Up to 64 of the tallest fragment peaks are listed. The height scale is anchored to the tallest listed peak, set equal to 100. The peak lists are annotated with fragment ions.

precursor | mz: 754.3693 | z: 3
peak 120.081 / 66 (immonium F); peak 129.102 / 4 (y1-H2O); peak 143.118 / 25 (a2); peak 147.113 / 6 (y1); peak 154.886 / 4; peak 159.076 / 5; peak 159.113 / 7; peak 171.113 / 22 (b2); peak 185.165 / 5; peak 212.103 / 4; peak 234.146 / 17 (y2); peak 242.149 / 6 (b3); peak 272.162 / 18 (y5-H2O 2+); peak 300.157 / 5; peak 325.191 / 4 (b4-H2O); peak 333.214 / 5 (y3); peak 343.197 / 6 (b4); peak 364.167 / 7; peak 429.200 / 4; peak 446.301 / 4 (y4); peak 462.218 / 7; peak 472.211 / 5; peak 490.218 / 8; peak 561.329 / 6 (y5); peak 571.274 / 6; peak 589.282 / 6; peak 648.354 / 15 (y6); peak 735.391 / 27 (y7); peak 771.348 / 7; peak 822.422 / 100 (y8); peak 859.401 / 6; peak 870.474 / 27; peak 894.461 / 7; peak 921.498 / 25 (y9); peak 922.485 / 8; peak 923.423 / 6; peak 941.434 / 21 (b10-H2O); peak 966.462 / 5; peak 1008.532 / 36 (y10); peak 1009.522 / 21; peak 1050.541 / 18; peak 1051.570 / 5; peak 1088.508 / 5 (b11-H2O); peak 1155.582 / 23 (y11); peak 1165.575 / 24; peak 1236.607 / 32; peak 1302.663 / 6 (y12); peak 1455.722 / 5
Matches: {"AVATEANNSTFFSVSSSDLVSK": 0.99}
Chemical formula: C97H153N25O37
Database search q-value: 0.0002
Observed mass: 2260.086 Da
Residues the ladder does not order: A1-V2, E5-T10

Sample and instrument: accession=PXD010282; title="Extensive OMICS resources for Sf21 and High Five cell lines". The study covers Spodoptera frugiperda and Trichoplusia ni. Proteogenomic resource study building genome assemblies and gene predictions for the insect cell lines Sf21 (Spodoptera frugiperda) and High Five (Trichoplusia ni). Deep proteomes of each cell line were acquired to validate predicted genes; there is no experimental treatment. Sample details: strain: High Five; material: cells; extract: tryptic peptides, high pH reversed-phase prefractionated; method: MaxQuant Andromeda peak list, HCD FTMS. Protease for the digest: trypsin. Where isotope peaks gave a fragment's charge, it was converted to its singly charged m/z.